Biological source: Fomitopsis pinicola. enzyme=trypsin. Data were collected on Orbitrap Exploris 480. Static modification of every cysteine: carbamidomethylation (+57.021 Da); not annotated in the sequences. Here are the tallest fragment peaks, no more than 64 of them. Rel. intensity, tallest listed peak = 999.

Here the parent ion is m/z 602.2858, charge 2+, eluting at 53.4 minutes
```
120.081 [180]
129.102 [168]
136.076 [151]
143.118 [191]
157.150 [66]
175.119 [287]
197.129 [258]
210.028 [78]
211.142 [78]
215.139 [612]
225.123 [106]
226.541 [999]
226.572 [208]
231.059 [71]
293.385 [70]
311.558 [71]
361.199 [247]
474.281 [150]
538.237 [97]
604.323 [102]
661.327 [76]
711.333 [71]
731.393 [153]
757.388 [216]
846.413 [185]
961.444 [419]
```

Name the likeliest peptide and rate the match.
1. EIDDQEIWR 0.99

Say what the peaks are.
175.12 = y_1 | 215.14 = a_2 | 225.12 = b_2-H2O | 361.20 = y_2 | 474.28 = y_3 | 731.39 = y_5 | 846.41 = y_6 | 961.44 = y_7

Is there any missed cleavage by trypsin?
Count: 0.

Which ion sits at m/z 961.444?
m/z 961.444: y_7, the last 7 residues (DDQEIWR), charge 1+.

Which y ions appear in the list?
y1, y2, y3, y5, y6 and y7.

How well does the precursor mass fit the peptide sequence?
Taking 602.2857 as the calculated m/z, the error equals +0.2 ppm.